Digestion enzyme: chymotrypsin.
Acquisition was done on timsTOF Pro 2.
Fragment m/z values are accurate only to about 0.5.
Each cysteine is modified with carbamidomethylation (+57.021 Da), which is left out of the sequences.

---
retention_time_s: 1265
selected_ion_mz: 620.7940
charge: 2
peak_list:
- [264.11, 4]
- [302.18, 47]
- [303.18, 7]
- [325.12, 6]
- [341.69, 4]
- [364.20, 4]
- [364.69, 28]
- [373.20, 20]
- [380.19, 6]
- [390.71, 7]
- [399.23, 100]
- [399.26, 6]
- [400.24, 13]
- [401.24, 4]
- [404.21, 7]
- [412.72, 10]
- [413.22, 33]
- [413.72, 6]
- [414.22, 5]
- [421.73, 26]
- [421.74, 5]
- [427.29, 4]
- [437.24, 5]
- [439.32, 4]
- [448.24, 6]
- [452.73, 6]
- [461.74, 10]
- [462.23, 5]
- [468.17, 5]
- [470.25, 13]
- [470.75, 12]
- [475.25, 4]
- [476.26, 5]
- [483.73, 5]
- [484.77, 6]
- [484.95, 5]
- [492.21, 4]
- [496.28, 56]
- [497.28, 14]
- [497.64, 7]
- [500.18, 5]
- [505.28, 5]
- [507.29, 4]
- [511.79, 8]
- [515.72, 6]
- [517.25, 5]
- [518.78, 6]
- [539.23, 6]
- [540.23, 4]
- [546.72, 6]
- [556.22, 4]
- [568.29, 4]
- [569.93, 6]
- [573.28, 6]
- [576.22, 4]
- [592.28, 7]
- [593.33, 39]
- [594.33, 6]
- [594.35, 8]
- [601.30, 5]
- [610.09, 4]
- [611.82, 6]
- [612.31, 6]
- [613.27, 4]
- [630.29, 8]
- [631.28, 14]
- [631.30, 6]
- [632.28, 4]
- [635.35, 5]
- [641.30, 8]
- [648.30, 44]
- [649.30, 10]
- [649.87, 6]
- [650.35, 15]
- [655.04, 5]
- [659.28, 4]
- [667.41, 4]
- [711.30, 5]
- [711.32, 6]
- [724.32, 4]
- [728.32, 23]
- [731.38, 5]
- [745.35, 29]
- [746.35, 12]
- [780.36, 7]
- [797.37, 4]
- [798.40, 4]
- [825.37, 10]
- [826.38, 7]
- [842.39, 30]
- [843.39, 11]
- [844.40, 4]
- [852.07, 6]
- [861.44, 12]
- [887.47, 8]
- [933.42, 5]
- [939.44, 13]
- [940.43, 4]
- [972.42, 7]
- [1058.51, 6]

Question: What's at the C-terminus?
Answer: Tryptophan, W.

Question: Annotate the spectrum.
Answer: 302.18 y2 +PW, 399.23 y3 +P, 496.28 y4 +P, 593.33 y5 +P, 650.35 y6 +G, 861.44 y8 +PN, 380.19 b3 +QHN, 648.30 b6 +PNG, 745.35 b7 +P, 373.20 b7(2+), 842.39 b8 +P, 421.73 b8(2+), 939.44 b9 +P, 470.25 b9(2+), 573.28 b5-H2O, 630.29 b6-H2O, 631.28 b6-NH3, 728.32 b7-NH3, 825.37 b8-NH3, 497.28 y4 isotope, 594.33 y5 isotope, 649.30 b6 isotope, 746.35 b7 isotope, 843.39 b8 isotope, 940.43 b9 isotope

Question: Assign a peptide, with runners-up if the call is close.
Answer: QHNPNGPPPPW
Estimated probability: 0.99
Lower-ranked matches: n/a

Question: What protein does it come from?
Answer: Splicing factor 1 (SF1, Q15637), residues 414 to 424.

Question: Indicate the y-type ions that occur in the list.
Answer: y2, y3, y4, y5, y6 and y8.